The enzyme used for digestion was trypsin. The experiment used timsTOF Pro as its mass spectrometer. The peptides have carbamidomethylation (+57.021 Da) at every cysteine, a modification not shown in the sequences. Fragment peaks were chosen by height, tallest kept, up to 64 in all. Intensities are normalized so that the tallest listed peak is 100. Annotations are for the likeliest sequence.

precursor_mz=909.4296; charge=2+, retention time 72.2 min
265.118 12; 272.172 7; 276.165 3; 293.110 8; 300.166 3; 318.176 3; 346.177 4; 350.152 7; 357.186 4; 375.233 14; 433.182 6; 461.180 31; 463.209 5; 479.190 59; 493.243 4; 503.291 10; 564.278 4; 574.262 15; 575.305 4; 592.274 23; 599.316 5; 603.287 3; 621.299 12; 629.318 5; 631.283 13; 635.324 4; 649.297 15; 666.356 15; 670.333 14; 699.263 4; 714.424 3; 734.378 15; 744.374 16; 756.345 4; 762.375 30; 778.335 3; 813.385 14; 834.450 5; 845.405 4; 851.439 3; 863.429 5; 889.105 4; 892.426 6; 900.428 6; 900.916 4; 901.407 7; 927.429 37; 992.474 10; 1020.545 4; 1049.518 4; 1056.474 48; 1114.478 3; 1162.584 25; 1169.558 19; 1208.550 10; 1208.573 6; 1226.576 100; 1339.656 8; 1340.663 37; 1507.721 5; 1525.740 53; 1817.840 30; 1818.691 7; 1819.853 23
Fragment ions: 265.12: a2 | 272.17: internal WL-CO | 276.17: y2 | 293.11: b2 | 300.17: internal WL | 375.23: y3 | 461.18: b3-H2O | 479.19: b3 | 503.29: y4 | 564.28: a4 | 574.26: b4-H2O | 592.27: b4 | 621.30: a5 | 631.28: b5-H2O | 649.30: b5 | 666.36: y5 | 670.33: y11(2+) | 734.38: a6 | 744.37: b6-H2O | 762.38: b6 | 813.39: y6 | 863.43: y7-CH4SO | 900.43: prec-H2O(2+) | 900.92: prec-NH3(2+) | 927.43: y7 | 992.47: y8-CH4SO | 1056.47: y8 | 1162.58: y10-CH4SO | 1169.56: y9 | 1208.57: y10-H2O | 1226.58: y10 | 1339.66: y11 | 1507.72: y12-H2O | 1525.74: y12 | 1817.84: prec
Best candidate: EYWLGLENM(ox)YQVTR
Match confidence: 99%
Theoretical neutral mass: 1816.8454 Da
Precursor mass error: -0.4 ppm
Explained intensity: 79%
Bonds covered: 11 of 13
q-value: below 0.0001
Neutral mass: 1816.845 Da
Probably co-isolated: M(ox)VVFVIDNSYSMVGNK, 2+, precursor 909.94. Ions: 318.18: y3 | 346.18: b3 | 493.24: b4 | 1114.48: y10